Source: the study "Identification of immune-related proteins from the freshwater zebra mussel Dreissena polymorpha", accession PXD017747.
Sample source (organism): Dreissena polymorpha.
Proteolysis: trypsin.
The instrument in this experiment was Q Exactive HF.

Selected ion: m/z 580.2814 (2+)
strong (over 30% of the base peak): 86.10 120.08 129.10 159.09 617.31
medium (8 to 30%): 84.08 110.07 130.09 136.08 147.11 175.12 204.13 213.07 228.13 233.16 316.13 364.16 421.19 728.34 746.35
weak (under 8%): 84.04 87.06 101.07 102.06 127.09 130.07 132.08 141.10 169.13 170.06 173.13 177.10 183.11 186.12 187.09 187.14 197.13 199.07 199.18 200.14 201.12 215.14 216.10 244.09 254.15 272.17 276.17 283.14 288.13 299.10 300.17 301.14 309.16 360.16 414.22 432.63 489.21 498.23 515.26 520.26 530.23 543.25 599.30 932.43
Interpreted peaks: 147.11 = y1 +K, 204.13 = y2 +G, 364.16 = y3 +C[Carbamidomethyl], 421.19 = y4 +G, 520.26 = y5 +V, 617.31 = y6 +P, 309.16 = y6(2+), 746.35 = y7 +E, 932.43 = y8 +W, 228.13 = b3 +GGL, 543.25 = b5 +WE, 129.10 = y1-18, 130.09 = y1-17, 186.12 = y2-18, 728.34 = y7-18, 87.06 = a2, 200.14 = a3, 169.13 = internal PV-28, 197.13 = internal PV, 254.15 = internal PVG, 272.17 = internal LW-28, 288.13 = internal WE-28, 300.17 = internal LW, 316.13 = internal WE, 84.04 = immonium E-18, 84.08 = immonium K-17, 86.10 = immonium L/I, 102.06 = immonium E, 159.09 = immonium W
Peptide candidates:
1. GGLWEPVGC[Carbamidomethyl]GK (near certain, 99%)
PTMs: carbamidomethylation on C9; Formula: C51H78N14O15S; Mass error: -0.8 ppm; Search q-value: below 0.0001; From protein: C-type lectin domain-containing protein (DPMN_159138, A0A9D4IMM0); Location: 136-146; Species: Dreissena polymorpha; Measured neutral mass: 1158.548 Da; Residues the ladder does not order: G1-L3